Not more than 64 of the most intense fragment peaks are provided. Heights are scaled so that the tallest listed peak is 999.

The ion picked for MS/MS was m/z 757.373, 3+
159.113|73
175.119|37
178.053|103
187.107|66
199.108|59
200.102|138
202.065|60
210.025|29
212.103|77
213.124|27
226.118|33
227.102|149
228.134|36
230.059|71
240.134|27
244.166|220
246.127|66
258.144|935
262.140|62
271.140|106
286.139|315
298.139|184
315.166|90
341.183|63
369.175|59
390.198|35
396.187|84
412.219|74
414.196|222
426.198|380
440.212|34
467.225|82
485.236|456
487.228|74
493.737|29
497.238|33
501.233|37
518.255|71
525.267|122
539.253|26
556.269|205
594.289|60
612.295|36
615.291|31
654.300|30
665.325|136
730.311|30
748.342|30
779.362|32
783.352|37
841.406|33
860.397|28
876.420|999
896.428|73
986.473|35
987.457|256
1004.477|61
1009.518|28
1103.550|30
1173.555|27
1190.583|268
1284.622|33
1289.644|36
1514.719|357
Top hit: GDLQAAPEAQVSVQPNFQQDK (very strong, 99%)
Mods: none
Chemical formula: C97H152N28O35
Explained intensity: 81%
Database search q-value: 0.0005
From protein: Prostaglandin-H2 D-isomerase (PTGDS, P41222)
Location: 18-38
Measured neutral mass: 2269.097 Da
Specificity: one end was not made by the enzyme
Fragment ions: y7 at 876.420, a3 at 258.144, b5 at 485.236, internal-PEAQ at 426.198, b3 at 286.139, y10 at 1190.583, y8-NH3 at 987.457, b4 at 414.196, b6 at 556.269, internal-APE at 298.139, internal-PE at 227.102, internal-QA at 200.102, y5 at 665.325, internal-PEAQV at 525.267, internal-QAA at 271.140, internal-QVS at 315.166, b4-H2O at 396.187, b5-H2O at 467.225, internal-PN at 212.103, internal-QPNF at 487.228, internal-SVQP at 412.219, internal-VS-CO at 159.113, y4 at 518.255, internal-VS at 187.107, y2 at 262.140, y8 at 1004.477, internal-AAPE at 369.175, internal-PE-CO at 199.108, y4-NH3 at 501.233, internal-PEAQVS at 612.295, internal-QV at 228.134, y11 at 1289.644, y3 at 390.198, y8-H2O at 986.473, internal-QP at 226.118, y6 at 779.362, internal-PNFQQ at 615.291, internal-PNFQQD at 730.311, y9 at 1103.550, y8-H2O²⁺ at 493.737, internal-AAP at 240.134, y10-NH3 at 1173.555, b6-NH3 at 539.253

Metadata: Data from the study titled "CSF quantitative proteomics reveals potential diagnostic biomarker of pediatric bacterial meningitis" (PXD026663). The sample derives from Homo sapiens. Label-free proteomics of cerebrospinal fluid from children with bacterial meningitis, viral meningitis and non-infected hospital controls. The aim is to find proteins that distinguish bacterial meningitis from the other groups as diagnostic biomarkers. CSF 50 ul, RapigestSF denaturation, DTT reduction, IAM alkylation, overnight trypsin digestion, desalting; nanoLC (EASY-nLC 1000) Q Exactive Plus, 120 min gradient, DDA HCD. The proteins had been digested by trypsin. Fragment peaks have been charge-reduced to 1+ wherever their charge could be determined.